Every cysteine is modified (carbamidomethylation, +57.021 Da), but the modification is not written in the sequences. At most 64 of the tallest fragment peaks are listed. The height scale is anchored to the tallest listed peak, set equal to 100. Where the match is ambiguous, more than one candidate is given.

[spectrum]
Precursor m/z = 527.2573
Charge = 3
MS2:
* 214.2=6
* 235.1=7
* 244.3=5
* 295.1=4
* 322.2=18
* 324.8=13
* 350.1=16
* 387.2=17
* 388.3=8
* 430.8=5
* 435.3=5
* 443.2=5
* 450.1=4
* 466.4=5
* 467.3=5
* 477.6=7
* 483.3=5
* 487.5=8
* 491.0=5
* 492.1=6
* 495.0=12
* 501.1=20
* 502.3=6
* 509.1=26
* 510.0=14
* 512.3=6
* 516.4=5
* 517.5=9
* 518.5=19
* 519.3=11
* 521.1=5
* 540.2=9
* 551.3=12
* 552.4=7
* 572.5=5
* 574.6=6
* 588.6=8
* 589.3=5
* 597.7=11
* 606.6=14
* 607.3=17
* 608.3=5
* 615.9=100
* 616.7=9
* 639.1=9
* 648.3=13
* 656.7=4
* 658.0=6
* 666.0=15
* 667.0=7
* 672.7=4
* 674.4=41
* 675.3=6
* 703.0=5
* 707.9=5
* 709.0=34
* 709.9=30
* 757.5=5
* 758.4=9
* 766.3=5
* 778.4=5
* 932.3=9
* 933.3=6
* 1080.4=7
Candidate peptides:
1) YWEKPEVFNPDR (99%)
Modifications: none | Molecular formula: C74H102N18O21 | Calculated monoisotopic mass: 1578.7467 Da | Bond coverage: 7 of 11 | Neutral mass: 1578.750 Da
Peak annotations: 615.9 = y10(2+), 709.0 = y11(2+), 501.1 = y4, 322.2 = a2, 607.3 = b4, 387.2 = y3, 350.1 = b2, 324.8 = y5(2+), 648.3 = y5, 551.3 = y9(2+), 597.7 = b9(2+), 540.2 = b8(2+), 487.5 = y8(2+), 483.3 = y4-H2O, 589.3 = b4-H2O, 608.3 = b4 isotope

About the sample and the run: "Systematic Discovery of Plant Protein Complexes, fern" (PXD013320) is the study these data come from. Sample species: Ceratopteris richardii. The sample: run type: fraction series; material: frond extract; extract: native extract, size exclusion chromatography. The proteins had been digested by trypsin. Spectra were acquired on Orbitrap Fusion. Low-resolution MS/MS; allow 0.5 m/z on fragment masses.